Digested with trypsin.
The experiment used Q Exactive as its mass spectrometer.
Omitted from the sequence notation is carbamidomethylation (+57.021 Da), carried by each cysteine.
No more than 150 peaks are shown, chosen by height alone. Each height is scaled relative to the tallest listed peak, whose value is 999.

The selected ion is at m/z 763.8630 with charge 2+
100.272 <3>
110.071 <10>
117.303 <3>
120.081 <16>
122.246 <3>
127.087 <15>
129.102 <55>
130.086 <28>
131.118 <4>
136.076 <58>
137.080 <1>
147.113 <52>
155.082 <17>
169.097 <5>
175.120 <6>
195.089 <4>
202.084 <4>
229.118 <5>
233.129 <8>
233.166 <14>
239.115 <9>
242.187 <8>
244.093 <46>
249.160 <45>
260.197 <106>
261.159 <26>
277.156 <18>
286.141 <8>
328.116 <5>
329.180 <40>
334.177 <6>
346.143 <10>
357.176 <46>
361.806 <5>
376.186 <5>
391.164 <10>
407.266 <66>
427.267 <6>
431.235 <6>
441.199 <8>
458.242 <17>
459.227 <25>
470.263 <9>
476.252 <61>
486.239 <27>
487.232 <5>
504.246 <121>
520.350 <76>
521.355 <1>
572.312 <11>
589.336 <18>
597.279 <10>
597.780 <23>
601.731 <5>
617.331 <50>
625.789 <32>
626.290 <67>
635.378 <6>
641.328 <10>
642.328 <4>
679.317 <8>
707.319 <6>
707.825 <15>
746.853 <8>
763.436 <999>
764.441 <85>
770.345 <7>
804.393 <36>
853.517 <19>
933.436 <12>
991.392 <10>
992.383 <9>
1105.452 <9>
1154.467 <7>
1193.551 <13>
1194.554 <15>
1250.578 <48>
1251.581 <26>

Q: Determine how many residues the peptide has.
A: It has 12 residues.

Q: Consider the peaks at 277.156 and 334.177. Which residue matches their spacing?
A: The two peaks differ by 57.021; this matches glycine (G), residue mass 57.021.

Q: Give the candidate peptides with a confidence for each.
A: LYGPYEYHEDIK - 99%

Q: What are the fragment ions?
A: y(1) at 147.113; y(2) at 260.197; y(5) at 641.328; y(6) at 804.393; y(7) at 933.436; y(9) at 1193.551; y(9)^2+ at 597.279; y(10) at 1250.578; y(10)^2+ at 625.789; y(11)^2+ at 707.319; b(2) at 277.156; b(3) at 334.177; b(4) at 431.235; y(1)-H2O at 129.102; y(1)-NH3 at 130.086; y(2)-H2O at 242.187; a(2) at 249.160; immonium H at 110.071; immonium Y at 136.076; immonium Y isotope at 137.080; y(5) isotope at 642.328; y(9) isotope at 1194.554; y(10) isotope at 1251.581

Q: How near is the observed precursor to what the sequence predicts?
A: The theoretical value, m/z 763.8617, yields a relative error of +1.7 ppm.

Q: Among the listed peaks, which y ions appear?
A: y1, y2, y5, y6, y7, y9, y10 and y11.

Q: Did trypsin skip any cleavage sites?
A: Count: 0.